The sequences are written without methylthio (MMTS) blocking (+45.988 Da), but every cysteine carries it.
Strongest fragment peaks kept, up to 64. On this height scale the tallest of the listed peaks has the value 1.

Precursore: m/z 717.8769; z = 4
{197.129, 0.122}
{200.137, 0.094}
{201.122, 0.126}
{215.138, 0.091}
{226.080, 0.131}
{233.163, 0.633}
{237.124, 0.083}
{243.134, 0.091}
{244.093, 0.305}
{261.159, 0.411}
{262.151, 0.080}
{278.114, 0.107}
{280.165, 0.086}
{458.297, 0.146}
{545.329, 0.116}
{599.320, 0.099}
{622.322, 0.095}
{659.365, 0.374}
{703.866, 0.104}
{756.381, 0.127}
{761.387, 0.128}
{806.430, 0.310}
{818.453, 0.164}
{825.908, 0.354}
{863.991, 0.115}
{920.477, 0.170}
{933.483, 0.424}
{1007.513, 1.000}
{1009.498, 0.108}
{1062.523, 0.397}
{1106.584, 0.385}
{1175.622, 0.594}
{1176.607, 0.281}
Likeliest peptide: LKGYHIIDTTTYNELVSNFNSPTLK
Confidence: probable
Lower-ranked matches: none
Mods: none
Chemical formula: C130H202N32O41
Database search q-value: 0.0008
Taxon: Saccharomyces cerevisiae
Measured neutral mass: 2867.478 Da
Order taken from the database: L1-H5, I6-Y12, N13-L15, P22-K25
Ions assigned:
458.297,y4
545.329,y5
659.365,y6
806.430,y7
920.477,y8
1007.513,y9
1106.584,y10
599.320,b5
703.866,b12^2

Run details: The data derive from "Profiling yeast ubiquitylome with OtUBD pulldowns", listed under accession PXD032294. The material is from Saccharomyces cerevisiae. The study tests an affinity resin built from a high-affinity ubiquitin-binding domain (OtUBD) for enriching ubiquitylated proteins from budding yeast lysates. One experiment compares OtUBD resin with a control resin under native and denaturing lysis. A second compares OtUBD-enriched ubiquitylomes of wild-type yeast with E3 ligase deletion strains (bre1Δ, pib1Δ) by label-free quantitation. The sample: material: whole cell lysate, affinity pulldown eluate; medium: YPD; time: mid-exponential phase. The digestion used trypsin. Instrument = Q Exactive.